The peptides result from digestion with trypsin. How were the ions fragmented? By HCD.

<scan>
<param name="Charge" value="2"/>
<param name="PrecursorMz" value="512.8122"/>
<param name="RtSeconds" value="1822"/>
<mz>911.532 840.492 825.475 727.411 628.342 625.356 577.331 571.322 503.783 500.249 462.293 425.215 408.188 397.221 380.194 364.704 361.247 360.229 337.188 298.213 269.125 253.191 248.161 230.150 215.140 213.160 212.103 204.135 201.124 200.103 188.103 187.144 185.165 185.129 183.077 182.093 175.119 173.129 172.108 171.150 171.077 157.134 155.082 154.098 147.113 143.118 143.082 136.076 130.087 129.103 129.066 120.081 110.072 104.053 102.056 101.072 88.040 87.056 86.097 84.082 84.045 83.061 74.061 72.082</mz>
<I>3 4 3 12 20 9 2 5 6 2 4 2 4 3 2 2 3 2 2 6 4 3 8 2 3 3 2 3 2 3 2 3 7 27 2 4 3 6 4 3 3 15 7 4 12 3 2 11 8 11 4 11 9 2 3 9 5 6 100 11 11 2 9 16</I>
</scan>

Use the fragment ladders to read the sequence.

The neutral mass is 1023.610 Da for the 2+ precursor at m/z 512.8122.

For the y series, read from the C-terminus and start from water plus a proton (19.018):
y1 147.113: +128.095 = K
y2 204.135: +57.022 = G
y(n) 360.229: +156.094 = a gap, perhaps R, or G + V
y(n) 571.322: +211.093 = a gap, perhaps N + P
y(n) 628.342: +57.020 = G
y(n) 727.411: +99.069 = V
y(n) 840.492: +113.081 = L/I
y(n) 911.532: +71.040 = A
Final y -> MH+: 113.09 = L/I

For the b series, read from the N-terminus and start from a proton (1.007):
b2 185.129: +184.122 = a gap, perhaps A + L/I
b3 298.213: +113.084 = L/I

What the steps support is LALVG(211.093 Da)(156.094 Da)GK; they leave the rest open. L is written for L/I.

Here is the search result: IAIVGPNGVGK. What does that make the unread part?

The gap of 211.093 is PN, calculated 211.096.
The gap of 156.094 is GV, calculated 156.090.
Whole peptide: calculated 1023.608 Da, measured 1023.610.

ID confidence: near certain, 99%
Assignments: [(72.082, "imm. V"), (84.082, "imm. K-NH3"), (86.097, "imm. L/I"), (87.056, "imm. N"), (129.103, "y1-H2O+"), (130.087, "y1-NH3+"), (147.113, "y1+"), (155.082, "int(GP)"), (157.134, "a2+"), (185.129, "b2+"), (185.165, "int(IV-CO)"), (204.135, "y2+"), (212.103, "int(PN)"), (213.160, "int(IV)"), (269.125, "int(GPN)"), (298.213, "b3+"), (360.229, "y4+"), (425.215, "int(PNGVG)"), (571.322, "y6+"), (628.342, "y7+"), (727.411, "y8+"), (840.492, "y9+"), (911.532, "y10+")]
Apparently also in the isolation window: QASLYTLTK, charge 2, m/z 512.79; its peaks: b2+ 200.103, y2+ 248.161, y3+ 361.247, y4+ 462.293, y5+ 625.356, y7+ 825.475